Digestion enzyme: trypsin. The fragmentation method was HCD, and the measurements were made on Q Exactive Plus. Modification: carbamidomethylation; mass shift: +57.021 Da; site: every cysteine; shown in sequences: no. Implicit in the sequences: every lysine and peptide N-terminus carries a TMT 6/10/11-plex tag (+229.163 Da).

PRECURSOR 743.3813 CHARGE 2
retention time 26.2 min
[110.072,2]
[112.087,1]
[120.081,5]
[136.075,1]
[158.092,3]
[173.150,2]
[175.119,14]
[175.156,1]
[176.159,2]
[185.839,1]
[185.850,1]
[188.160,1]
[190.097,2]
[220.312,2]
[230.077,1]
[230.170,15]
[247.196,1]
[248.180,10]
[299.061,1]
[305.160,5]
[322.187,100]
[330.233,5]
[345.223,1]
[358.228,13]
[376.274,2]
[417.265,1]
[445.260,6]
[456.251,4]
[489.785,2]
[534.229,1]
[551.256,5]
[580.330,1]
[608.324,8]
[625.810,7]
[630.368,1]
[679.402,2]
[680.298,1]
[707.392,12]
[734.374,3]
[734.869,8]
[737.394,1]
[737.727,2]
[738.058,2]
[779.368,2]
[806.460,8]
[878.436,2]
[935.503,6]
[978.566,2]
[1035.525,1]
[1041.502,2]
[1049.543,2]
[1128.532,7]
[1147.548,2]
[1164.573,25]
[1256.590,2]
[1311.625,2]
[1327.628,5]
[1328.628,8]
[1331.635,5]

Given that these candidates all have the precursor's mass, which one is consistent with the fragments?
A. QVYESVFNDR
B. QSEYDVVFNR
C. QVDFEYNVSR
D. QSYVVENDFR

Answer: D
b and y ions matched to peaks: 6 for A, 6 for B, 4 for C and 16 for D.

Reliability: 0.99
Marked peaks: y1 175.119, y2 322.187, y4 551.256, y5 680.298, y6 779.368, y7 878.436, y8 1041.502, y9 1128.532, b1 358.228, b2 445.260, b3 608.324, b4 707.392, b5 806.460, b6 935.503, b7 1049.543, b8 1164.573, y1-NH3 158.092, y2-NH3 305.160, y4-NH3 534.229, b8-NH3 1147.548, a1 330.233, a2 417.265, a3 580.330, a4 679.402, parent-H2O²⁺ 734.374, parent-NH3²⁺ 734.869, ND internal 230.077, Imm-R-NH3 112.087, Imm-F 120.081, Imm-Y 136.075, tag ion 230.170